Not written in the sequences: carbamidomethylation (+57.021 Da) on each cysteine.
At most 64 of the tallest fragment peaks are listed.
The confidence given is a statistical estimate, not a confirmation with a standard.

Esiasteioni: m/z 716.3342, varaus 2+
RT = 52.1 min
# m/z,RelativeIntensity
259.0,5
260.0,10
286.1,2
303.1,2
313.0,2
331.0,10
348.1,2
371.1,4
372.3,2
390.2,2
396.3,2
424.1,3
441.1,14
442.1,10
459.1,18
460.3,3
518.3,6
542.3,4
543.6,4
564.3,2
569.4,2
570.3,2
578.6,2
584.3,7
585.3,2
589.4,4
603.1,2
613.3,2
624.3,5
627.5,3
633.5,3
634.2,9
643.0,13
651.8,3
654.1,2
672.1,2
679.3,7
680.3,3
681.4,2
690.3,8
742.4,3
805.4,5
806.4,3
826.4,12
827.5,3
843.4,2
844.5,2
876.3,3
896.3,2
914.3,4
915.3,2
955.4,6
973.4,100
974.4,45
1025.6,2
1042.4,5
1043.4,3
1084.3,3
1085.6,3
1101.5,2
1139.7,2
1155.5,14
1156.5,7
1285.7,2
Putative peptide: SGDAQPADTAKIEE
Conf.: 99%
Mods: none | Formula: C58H94N16O26 | Calculated monoisotopic mass: 1430.6525 Da | Bonds covered: 11 of 13 | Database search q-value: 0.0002 | Protein match: Nascent polypeptide-associated complex subunit alpha (egd2, P87147) | Residues: 108-121 | Species: Schizosaccharomyces pombe | Stretches of unproven order: S1-D3
Peak annotations: y2-H2O = 259.0 | b3 = 260.0 | b4-H2O = 313.0 | b4 = 331.0 | y3 = 390.2 | b5-H2O = 441.1 | b5 = 459.1 | b5 13C = 460.3 | y4 = 518.3 | y5 = 589.4 | b13²⁺ = 643.0 | y6 = 690.3 | b8 = 742.4 | y7 = 805.4 | y7 13C = 806.4 | b9-NH3 = 826.4 | b9-NH3 13C = 827.5 | b9 = 843.4 | y8 = 876.3 | b10-H2O = 896.3 | b10 = 914.3 | b10 13C = 915.3 | y9-H2O = 955.4 | y9 = 973.4 | y9 13C = 974.4 | b11-NH3 = 1025.6 | b11 = 1042.4 | b11 13C = 1043.4 | b12 = 1155.5 | b12 13C = 1156.5

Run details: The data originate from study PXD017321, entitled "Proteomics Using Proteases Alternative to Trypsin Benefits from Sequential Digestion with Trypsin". The sample is from Schizosaccharomyces pombe OY26. Cells lysed in RIPA with protease inhibitors, short in-gel run on 4-12% Bis-Tris gel, reduction/alkylation, in-gel digestion (AspN or GluC, 16 h), C18 StageTip desalting; nanoLC C18 110 min gradient, Orbitrap Elite, top-20 CID in ion trap. Sample conditions: strain: oy26; material: whole cell lysate; extract: in-gel digest with GluC. Protein cleavage by Glu-C. Mass spectrometer LTQ Orbitrap Elite, fragmentation CID. The fragment scans are low resolution (about ±0.5 m/z).